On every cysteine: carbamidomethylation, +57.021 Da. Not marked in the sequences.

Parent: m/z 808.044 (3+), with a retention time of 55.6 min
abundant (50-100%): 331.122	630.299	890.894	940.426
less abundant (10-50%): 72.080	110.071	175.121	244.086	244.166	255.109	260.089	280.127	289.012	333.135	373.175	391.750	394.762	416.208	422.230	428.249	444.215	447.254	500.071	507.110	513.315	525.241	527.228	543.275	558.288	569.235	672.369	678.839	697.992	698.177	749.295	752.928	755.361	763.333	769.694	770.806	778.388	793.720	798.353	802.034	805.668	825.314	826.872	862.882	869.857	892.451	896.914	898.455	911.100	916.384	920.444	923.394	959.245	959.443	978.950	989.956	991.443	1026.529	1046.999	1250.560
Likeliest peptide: unknown

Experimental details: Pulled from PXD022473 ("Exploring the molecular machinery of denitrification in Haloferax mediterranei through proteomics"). In terms of species, the sample is from Haloferax mediterranei ATCC 33500. Experimental condition: strain: R-4 (ATCC 33500); material: membrane fraction (detergent micelles); genotype: wild type; treatment: anaerobic with 50 mM nitrate (denitrifying); time: 6 days anaerobic incubation; medium: 20% salt water with 0.5% yeast extract; extract: Triton X-100 solubilised membrane proteins; method: reversed-phase peptide LC, positive ESI QTOF, Auto MS/MS. The proteins had been digested by trypsin. Fragment ions were generated by CID.